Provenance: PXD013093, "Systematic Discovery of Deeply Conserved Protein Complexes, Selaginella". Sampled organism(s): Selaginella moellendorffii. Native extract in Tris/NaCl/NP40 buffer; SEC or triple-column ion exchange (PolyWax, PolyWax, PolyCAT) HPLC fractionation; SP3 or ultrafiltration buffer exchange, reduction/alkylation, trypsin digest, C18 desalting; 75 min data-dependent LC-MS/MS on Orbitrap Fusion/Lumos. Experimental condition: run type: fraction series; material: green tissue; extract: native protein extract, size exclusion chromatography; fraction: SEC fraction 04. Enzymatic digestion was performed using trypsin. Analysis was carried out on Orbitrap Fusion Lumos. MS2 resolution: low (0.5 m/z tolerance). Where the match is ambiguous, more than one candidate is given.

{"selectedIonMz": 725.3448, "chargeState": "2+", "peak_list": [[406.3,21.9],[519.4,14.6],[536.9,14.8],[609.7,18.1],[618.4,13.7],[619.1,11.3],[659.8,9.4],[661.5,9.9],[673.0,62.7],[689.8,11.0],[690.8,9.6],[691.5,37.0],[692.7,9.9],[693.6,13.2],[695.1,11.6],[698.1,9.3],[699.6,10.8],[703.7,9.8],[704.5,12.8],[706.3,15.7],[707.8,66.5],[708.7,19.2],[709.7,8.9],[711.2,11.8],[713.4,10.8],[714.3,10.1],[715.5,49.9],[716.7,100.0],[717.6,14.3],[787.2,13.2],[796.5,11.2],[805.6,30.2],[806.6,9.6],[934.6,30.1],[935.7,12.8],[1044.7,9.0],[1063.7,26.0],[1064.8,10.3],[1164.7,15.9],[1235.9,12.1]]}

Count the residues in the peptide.
Number of residues: 14.

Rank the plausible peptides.
LTATEENGDIGSSR, 99%

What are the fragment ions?
716.7: parent-H2O++ | 691.5: y7 | 805.6: y8 | 934.6: y9 | 1063.7: y10 | 406.3: y4 | 1164.7: y11 | 519.4: y5 | 618.4: y12++ | 935.7: y9 iso1 | 1235.9: y12 | 1064.8: y10 iso1 | 806.6: y8 iso1 | 1044.7: b10

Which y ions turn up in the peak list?
y4, y5, y7, y8, y9, y10, y11 and y12.

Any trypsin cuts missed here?
It has none.

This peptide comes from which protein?
dynamin GTPase (SELMODRAFT_439053, D8R224), residues 828 to 841.